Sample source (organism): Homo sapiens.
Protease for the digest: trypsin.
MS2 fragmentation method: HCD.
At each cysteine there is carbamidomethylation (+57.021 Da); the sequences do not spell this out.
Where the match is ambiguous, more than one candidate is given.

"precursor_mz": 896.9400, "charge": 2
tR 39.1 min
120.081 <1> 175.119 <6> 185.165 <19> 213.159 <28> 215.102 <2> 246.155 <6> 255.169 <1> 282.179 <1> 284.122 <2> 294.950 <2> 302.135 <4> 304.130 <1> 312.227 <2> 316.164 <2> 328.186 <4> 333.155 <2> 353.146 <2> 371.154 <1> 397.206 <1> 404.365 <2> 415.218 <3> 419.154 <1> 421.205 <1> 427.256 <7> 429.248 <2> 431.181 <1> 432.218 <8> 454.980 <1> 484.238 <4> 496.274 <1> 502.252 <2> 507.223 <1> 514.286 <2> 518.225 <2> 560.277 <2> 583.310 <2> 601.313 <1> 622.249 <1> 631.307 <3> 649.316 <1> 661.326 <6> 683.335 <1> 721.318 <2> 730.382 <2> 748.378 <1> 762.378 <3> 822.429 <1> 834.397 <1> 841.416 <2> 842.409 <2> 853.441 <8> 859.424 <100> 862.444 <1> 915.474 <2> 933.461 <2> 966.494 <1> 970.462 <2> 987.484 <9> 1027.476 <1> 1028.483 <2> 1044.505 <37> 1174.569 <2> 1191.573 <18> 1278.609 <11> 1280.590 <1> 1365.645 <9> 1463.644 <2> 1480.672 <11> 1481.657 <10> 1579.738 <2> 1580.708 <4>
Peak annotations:
120.081	immonium F
175.119	y1
185.165	a2
213.159	b2
215.102	int(VD)
246.155	y2
284.122	int(VDS-H2O)
302.135	int(VDS)
312.227	b3
328.186	int(LVD)
333.155	int(FGQ)
415.218	int(LVDS)
421.205	y8-H2O 2+
427.256	b4
432.218	y4
496.274	b5-H2O
514.286	b5
560.277	y5
583.310	b6-H2O
601.313	b6
661.326	y6
730.382	b7-H2O
748.378	b7
762.378	y7
841.416	y8-H2O
842.409	y8-NH3
859.424	y8
933.461	b9
970.462	y9-NH3
987.484	y9
1027.476	y10-NH3
1028.483	y10-NH3 13C
1044.505	y10
1191.573	y11
1278.609	y12
1365.645	y13
1463.644	y14-NH3
1480.672	y14
1579.738	y15
Proposed sequence: VLVDSSFGQPTTQGEAR at M+1
Confidence in the match: strong
Other possibilities: none in contention
Modified residues: none | Share of listed intensity explained: 82% | Backbone bonds with an ion: 14 of 16 | Species: Homo sapiens | Precursor neutral mass: 1791.865 Da (M+1 peak)